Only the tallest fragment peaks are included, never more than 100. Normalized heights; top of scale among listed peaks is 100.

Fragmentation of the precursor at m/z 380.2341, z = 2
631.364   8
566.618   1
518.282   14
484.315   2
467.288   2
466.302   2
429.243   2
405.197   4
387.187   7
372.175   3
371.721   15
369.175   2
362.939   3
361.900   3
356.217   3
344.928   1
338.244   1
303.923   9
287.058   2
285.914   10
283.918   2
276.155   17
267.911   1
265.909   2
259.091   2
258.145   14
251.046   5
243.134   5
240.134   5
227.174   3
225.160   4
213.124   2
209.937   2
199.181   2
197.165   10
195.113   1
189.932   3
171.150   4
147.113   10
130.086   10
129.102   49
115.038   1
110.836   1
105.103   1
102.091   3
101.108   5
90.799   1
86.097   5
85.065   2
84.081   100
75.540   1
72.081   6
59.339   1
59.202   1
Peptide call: LIGSIEK (80%)
Interpreted peaks: imm(K-NH3) (84.081) | imm(L/I) (86.097) | imm(K) (101.108) | y1-H2O (129.102) | y1-NH3 (130.086) | y1 (147.113) | a2 (199.181) | b2 (227.174) | y2-H2O (258.145) | y2 (276.155) | precursor-NH3++ (371.721) | int(GSIE) (387.187) | b5-H2O (466.302) | b5 (484.315)

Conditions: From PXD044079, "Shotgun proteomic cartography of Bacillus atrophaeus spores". The origin of the sample is Bacillus atrophaeus ATCC 9372. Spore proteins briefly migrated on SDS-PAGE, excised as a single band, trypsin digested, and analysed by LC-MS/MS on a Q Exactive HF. Sample details: strain: ATCC 9372; material: spores; extract: SDS-PAGE single band, trypsin digest. The enzyme used for digestion was trypsin. For these measurements the instrument was Q Exactive HF.